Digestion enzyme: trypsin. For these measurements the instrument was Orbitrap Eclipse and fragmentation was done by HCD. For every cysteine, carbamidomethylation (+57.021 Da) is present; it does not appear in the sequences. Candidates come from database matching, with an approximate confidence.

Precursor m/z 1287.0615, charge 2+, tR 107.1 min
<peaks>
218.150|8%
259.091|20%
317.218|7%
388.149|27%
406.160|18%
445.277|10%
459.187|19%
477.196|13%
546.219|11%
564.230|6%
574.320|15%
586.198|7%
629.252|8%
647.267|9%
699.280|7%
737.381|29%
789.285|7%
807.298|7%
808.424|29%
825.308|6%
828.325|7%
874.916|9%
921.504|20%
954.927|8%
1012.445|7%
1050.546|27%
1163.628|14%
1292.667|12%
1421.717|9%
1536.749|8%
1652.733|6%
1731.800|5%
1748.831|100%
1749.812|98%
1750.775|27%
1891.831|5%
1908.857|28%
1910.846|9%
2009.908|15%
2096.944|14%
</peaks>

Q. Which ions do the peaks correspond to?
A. 218.150 y2 | 317.218 y3 | 445.277 y4 | 574.320 y5 | 737.381 y6 | 808.424 y7 | 921.504 y8 | 1050.546 y9 | 1163.628 y10 | 1292.667 y11 | 1421.717 y12 | 1536.749 y13 | 1748.831 y15 | 874.916 y15^2 | 1908.857 y16 | 954.927 y16^2 | 2009.908 y17 | 2096.944 y18 | 259.091 b2 | 406.160 b3 | 477.196 b4 | 564.230 b5 | 825.308 b7 | 1731.800 y15-17 | 1891.831 y16-17 | 388.149 b3-18 | 459.187 b4-18 | 546.219 b5-18 | 647.267 b6-18 | 807.298 b7-18 | 586.198 internal PDDEE | 699.280 internal PDDEEI

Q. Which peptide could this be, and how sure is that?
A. EEFASTCPDDEEIELAYEQVAK, 99%

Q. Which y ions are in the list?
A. y2, y3, y4, y5, y6, y7, y8, y9, y10, y11, y12, y13, y15, y16, y17 and y18.